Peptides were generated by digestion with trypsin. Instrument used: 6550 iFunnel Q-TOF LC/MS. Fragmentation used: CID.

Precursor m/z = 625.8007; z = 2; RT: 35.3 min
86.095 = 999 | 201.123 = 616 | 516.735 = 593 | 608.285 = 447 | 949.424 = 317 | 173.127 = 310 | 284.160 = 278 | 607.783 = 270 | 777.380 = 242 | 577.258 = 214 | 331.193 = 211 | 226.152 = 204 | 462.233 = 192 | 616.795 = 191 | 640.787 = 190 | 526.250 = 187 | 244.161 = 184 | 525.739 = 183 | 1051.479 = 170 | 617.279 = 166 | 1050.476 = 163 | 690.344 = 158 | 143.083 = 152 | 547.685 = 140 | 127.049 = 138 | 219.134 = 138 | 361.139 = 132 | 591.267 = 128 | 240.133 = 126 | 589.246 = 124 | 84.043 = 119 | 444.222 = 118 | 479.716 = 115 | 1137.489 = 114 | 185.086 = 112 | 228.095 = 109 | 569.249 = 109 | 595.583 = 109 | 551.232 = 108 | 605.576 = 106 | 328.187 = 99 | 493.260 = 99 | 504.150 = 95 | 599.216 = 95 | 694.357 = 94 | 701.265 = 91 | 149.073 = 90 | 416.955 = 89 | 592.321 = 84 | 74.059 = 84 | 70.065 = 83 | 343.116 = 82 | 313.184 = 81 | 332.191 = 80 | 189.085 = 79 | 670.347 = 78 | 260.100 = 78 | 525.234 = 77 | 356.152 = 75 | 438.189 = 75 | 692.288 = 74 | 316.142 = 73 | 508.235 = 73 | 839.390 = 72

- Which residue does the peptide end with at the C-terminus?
  That is lysine (K).

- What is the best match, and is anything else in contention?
  #1 LSTGDSLDMSPK (prob. 99%)

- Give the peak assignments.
  imm. P 70.07, imm. T 74.06, imm. L/I 86.10, a2 173.13, int ST 189.09, b2 201.12, y2-H2O 226.15, y2 244.16, b3-H2O 284.16, y3-H2O 313.18, y3 331.19, y8-NH3++ 438.19, y4-H2O 444.22, y4 462.23, y10-H2O++ 516.74, y10++ 525.74, y11++ 569.25, y5 577.26, precursor-H2O++ 616.80, precursor-NH3++ 617.28, y6 690.34, y7 777.38, y9 949.42, y10 1050.48, y10 isotope 1051.48, y11 1137.49

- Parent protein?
  5'-methylthioadenosine/S-adenosylhomocysteine nucleosidase 2 (L484_003229, W9R224, Morus notabilis), residues 174 to 185.

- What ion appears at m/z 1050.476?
  m/z 1050.476 is y10: the last 10 residues (TGDSLDMSPK), charge 1+.